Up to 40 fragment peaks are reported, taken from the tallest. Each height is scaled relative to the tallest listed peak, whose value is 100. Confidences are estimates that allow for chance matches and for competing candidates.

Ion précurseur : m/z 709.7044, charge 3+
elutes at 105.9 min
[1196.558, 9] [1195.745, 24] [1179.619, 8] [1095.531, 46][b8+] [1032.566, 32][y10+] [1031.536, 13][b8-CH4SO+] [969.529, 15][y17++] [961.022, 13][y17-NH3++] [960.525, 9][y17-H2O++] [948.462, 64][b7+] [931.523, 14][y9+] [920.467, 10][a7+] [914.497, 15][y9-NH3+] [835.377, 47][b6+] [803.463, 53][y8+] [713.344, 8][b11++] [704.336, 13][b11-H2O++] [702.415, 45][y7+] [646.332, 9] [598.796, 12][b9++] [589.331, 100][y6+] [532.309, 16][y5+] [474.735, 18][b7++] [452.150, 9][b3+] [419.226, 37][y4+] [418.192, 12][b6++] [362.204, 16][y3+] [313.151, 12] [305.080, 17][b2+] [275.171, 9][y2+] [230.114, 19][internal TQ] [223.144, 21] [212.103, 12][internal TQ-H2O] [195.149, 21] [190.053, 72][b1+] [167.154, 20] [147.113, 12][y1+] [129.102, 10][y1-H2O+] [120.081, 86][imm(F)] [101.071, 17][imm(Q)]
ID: (ac)-M(ox)DFLRNLFTQTLGLGSQK, very high
Chemical formula: C94H151N25O29S; Intensity explained: 87%; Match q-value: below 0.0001; Observed mass: 2126.091 Da; Order taken from the database: L4-N6

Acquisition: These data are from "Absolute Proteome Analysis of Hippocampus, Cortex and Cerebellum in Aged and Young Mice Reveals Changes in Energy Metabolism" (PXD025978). The sample under study is from Mus musculus. Recorded for this sample: strain: C57BL/10J; extract: SDS lysate, MED FASP LysC and trypsin digest. Proteolytic enzyme: trypsin. MS/MS on Q Exactive HF, fragmentation by HCD.